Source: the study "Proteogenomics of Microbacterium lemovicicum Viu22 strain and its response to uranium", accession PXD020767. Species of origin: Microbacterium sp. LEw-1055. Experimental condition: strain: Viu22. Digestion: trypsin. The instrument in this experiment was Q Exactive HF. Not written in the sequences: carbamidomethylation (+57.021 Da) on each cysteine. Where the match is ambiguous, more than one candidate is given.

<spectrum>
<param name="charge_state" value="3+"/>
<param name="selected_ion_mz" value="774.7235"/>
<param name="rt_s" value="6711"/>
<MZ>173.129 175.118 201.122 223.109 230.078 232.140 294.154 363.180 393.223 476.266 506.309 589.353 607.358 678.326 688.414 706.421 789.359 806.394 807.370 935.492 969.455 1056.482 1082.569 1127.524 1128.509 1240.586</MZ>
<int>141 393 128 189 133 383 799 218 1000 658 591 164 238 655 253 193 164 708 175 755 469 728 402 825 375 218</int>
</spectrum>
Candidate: GVHVITVNDFLASYQSDLMGR
Confidence: 0.99
Share of listed intensity explained: 93%
Residues whose order the peaks leave open: G1-H3, N8-D9, S16-D17
Fragment assignments: 175.118 y1, 232.140 y2, 363.180 y3, 476.266 y4, 678.326 y6, 806.394 y7, 969.455 y8, 1056.482 y9, 1127.524 y10, 1240.586 y11, 294.154 b3, 393.223 b4, 506.309 b5, 607.358 b6, 706.421 b7, 935.492 b9, 1082.569 b10, 789.359 y7-NH3, 589.353 b6-H2O, 688.414 b7-H2O, 173.129 internal TV-CO, 201.122 internal TV, 230.078 internal ND